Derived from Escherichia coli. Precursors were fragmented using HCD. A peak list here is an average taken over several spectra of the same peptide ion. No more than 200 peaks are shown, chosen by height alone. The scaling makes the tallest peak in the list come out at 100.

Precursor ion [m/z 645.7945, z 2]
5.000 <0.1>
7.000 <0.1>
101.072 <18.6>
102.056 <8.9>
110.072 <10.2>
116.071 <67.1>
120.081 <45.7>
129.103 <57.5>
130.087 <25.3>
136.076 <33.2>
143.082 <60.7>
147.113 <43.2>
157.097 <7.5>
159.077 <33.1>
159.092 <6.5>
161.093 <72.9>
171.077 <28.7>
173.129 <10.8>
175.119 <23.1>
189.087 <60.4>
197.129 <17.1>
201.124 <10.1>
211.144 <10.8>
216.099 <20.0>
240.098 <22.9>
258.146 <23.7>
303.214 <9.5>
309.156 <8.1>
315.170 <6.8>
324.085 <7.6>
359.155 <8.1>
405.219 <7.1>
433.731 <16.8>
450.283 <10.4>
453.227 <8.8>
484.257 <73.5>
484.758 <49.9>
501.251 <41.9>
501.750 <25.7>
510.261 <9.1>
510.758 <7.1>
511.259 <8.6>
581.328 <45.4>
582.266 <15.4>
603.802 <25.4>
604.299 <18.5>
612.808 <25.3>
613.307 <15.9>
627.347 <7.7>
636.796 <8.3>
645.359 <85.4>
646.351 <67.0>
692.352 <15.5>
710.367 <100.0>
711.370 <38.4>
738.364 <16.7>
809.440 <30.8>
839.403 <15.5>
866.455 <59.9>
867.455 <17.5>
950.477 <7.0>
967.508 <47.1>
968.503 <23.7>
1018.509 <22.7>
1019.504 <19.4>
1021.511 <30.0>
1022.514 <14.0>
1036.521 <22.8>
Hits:
1. STC(diox)TGVEMFRK [99%]
Formula: C52H87N15O19S2
Calculated mass: 1289.5744 Da
Explained peaks:
y5: 710.367
y8++: 484.257
a2: 161.093
b2: 189.087
y7: 866.455
y1-H2O: 129.103
y8++ 13C: 484.758
y8: 967.508
immonium F: 120.081
y4: 581.328
y1: 147.113
y5 13C: 711.370
TG internal: 159.077
y6: 809.440
b2-H2O: 171.077
y1-NH3: 130.087
y8 13C: 968.503
TGV internal: 258.146
y7 13C: 867.455
y7++: 433.731
y5-H2O: 692.352
y3: 450.283
y2: 303.214
immonium E: 102.056
prec-H2O++: 636.796
b3: 324.085
GV internal: 157.097
y6++: 405.219
y8-NH3: 950.477